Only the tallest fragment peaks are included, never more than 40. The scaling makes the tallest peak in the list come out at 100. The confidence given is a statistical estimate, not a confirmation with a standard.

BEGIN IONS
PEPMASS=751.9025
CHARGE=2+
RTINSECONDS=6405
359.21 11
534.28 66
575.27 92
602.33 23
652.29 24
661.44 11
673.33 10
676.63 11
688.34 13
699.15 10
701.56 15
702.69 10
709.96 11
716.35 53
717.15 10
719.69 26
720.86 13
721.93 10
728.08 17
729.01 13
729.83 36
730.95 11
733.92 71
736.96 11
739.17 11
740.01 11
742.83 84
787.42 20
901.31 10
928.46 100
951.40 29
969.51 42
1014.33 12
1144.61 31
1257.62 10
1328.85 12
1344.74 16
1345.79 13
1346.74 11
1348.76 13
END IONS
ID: (+229.16)-GTTLNPDSEIAR
Estimated probability: 99%
Formula: C60[13C]4H108N17[15N]O23
Monoisotopic mass: 1501.7939 Da
Mass error: -2.3 ppm
Observed mass: 1501.790 Da
Order not fixed by the main ion series: G1-L4, P6-D7, S8-E9, A11-R12
Labelled peaks:
ion	m/z
y3	359.21
y5	575.27
b4	602.33
y6-NH3	673.33
a5	688.34
b5	716.35
b5 iso1	717.15
prec-H2O++	742.83
y7	787.42
y8	901.31
b7	928.46
b9	1144.61
b10	1257.62

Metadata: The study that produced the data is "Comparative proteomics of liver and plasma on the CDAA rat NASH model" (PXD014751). Source species: Rattus norvegicus. Sample details: strain: Han Wistar (RjHan:WI); time: 12 weeks on diet; diet: CDAA and CSAA animals mixed in one TMT plex. Cleavage enzyme: trypsin. Run on Orbitrap Fusion Lumos, fragmented with CID. MS2 resolution: low (0.5 m/z tolerance).